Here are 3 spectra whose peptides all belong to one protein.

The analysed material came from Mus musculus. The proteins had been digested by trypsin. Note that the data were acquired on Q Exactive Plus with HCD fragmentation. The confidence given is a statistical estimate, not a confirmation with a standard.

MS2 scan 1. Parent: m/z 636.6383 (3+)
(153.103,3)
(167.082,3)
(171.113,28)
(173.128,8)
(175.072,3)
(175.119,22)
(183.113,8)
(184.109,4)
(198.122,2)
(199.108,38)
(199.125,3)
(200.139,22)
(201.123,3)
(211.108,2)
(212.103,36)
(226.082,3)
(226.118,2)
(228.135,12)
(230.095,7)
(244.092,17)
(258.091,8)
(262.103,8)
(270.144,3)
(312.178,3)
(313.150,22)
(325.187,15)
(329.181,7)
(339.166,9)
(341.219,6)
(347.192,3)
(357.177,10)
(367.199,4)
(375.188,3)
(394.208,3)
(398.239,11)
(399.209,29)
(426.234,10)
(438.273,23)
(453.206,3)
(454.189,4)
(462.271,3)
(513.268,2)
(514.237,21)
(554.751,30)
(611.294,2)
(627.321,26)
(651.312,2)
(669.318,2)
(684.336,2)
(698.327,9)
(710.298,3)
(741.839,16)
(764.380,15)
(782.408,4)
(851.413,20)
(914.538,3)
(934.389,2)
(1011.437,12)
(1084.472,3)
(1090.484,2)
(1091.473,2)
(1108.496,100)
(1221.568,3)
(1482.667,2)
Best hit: TPNLSSSLPC[+57.0215]SHLDSHR (0.99)
Annotated peaks:
(153.103,3) ?
(167.082,3) ?
(171.113,28) a2
(173.128,8) internal LS-CO
(175.072,3) internal SS
(175.119,22) y1
(183.113,8) internal LS-H2O
(184.109,4) internal PN-CO
(198.122,2) ?
(199.108,38) b2
(199.125,3) ?
(200.139,22) internal NL-CO
(201.123,3) internal LS
(211.108,2) ?
(212.103,36) internal PN
(226.082,3) ?
(226.118,2) ?
(228.135,12) internal NL
(230.095,7) internal PC[+57.0215]-CO
(244.092,17) internal SSS-H2O
(258.091,8) internal PC[+57.0215]
(262.103,8) internal SSS
(270.144,3) ?
(312.178,3) y2
(313.150,22) b3
(325.187,15) internal PNL
(329.181,7) ?
(339.166,9) ?
(341.219,6) ?
(347.192,3) ?
(357.177,10) ?
(367.199,4) ?
(375.188,3) internal LSSS
(394.208,3) ?
(398.239,11) a4
(399.209,29) y3
(426.234,10) b4
(438.273,23) ?
(453.206,3) internal SHLD
(454.189,4) ?
(462.271,3) ?
(513.268,2) b5
(514.237,21) y4
(554.751,30) y9^2
(611.294,2) y10^2
(627.321,26) y5
(651.312,2) ?
(669.318,2) b7-H2O
(684.336,2) ?
(698.327,9) y12^2
(710.298,3) ?
(741.839,16) y13^2
(764.380,15) y6
(782.408,4) b8-H2O
(851.413,20) y7
(914.538,3) ?
(934.389,2) ?
(1011.437,12) y8
(1084.472,3) ?
(1090.484,2) y9-H2O
(1091.473,2) y9-NH3
(1108.496,100) y9
(1221.568,3) y10
(1482.667,2) y13

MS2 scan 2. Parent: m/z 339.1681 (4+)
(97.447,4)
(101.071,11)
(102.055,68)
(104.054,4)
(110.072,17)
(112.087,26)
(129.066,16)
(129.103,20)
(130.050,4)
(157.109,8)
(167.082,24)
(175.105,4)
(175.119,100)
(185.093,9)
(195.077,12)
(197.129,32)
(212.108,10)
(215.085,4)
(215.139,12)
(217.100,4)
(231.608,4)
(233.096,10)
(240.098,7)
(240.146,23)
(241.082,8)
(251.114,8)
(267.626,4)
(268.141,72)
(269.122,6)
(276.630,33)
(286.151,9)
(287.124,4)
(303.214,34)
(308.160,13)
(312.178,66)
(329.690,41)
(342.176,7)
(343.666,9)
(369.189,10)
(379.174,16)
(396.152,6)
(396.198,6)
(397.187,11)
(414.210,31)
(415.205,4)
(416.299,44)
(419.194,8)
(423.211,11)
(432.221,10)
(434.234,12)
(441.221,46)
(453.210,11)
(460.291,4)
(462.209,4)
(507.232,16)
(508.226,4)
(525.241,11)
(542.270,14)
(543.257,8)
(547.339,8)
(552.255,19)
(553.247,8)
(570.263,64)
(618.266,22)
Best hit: EREQQIEEHR (0.98)
Annotated peaks:
(97.447,4) ?
(101.071,11) immonium Q
(102.055,68) a1
(104.054,4) ?
(110.072,17) immonium H
(112.087,26) immonium R-NH3
(129.066,16) ?
(129.103,20) ?
(130.050,4) ?
(157.109,8) y1-H2O
(167.082,24) ?
(175.105,4) ?
(175.119,100) y1
(185.093,9) ?
(195.077,12) ?
(197.129,32) ?
(212.108,10) y3-H2O^2
(215.085,4) ?
(215.139,12) ?
(217.100,4) ?
(231.608,4) ?
(233.096,10) ?
(240.098,7) ?
(240.146,23) ?
(241.082,8) ?
(251.114,8) ?
(267.626,4) ?
(268.141,72) b2-H2O
(269.122,6) b2-NH3
(276.630,33) y4-H2O^2
(286.151,9) b2
(287.124,4) ?
(303.214,34) ?
(308.160,13) ?
(312.178,66) y2
(329.690,41) ?
(342.176,7) y5^2
(343.666,9) ?
(369.189,10) ?
(379.174,16) ?
(396.152,6) internal EEH
(396.198,6) internal REQ-H2O
(397.187,11) b3-H2O
(414.210,31) internal REQ
(415.205,4) ?
(416.299,44) ?
(419.194,8) ?
(423.211,11) y3-H2O
(432.221,10) ?
(434.234,12) ?
(441.221,46) y3
(453.210,11) ?
(460.291,4) ?
(462.209,4) ?
(507.232,16) ?
(508.226,4) ?
(525.241,11) b4-H2O
(542.270,14) internal REQQ
(543.257,8) b4
(547.339,8) ?
(552.255,19) y4-H2O
(553.247,8) ?
(570.263,64) y4
(618.266,22) ?

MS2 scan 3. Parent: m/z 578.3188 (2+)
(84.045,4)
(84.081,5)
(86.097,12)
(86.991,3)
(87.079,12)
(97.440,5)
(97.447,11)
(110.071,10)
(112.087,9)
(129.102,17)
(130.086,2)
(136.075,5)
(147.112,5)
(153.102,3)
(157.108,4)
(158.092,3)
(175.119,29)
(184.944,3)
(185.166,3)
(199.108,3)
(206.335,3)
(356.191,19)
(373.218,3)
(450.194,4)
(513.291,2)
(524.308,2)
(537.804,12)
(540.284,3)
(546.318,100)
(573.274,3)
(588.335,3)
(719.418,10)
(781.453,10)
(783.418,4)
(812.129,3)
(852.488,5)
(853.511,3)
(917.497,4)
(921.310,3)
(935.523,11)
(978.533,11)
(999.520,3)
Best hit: RM[+15.9949]APTPIPTR (0.99)
Annotated peaks:
(84.045,4) ?
(84.081,5) ?
(86.097,12) immonium L/I
(86.991,3) ?
(87.079,12) ?
(97.440,5) ?
(97.447,11) ?
(110.071,10) ?
(112.087,9) immonium R-NH3
(129.102,17) ?
(130.086,2) ?
(136.075,5) ?
(147.112,5) ?
(153.102,3) ?
(157.108,4) y1-H2O
(158.092,3) y1-NH3
(175.119,29) y1
(184.944,3) ?
(185.166,3) ?
(199.108,3) ?
(206.335,3) ?
(356.191,19) y3-NH3
(373.218,3) y3
(450.194,4) ?
(513.291,2) ?
(524.308,2) ?
(537.804,12) ?
(540.284,3) ?
(546.318,100) precursor-CH4SO^2
(573.274,3) b5
(588.335,3) ?
(719.418,10) b7-CH4SO
(781.453,10) y7
(783.418,4) b7
(812.129,3) ?
(852.488,5) y8
(853.511,3) ?
(917.497,4) ?
(921.310,3) ?
(935.523,11) y9-CH4SO
(978.533,11) ?
(999.520,3) y9

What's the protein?
Drebrin (Dbn1, Q9QXS6).

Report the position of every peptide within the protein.
EREQQIEEHR (227-236), TPNLSSSLPCSHLDSHR (358-374), RMAPTPIPTR (375-384).

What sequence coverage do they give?
Covered residues: 37/706 (5%).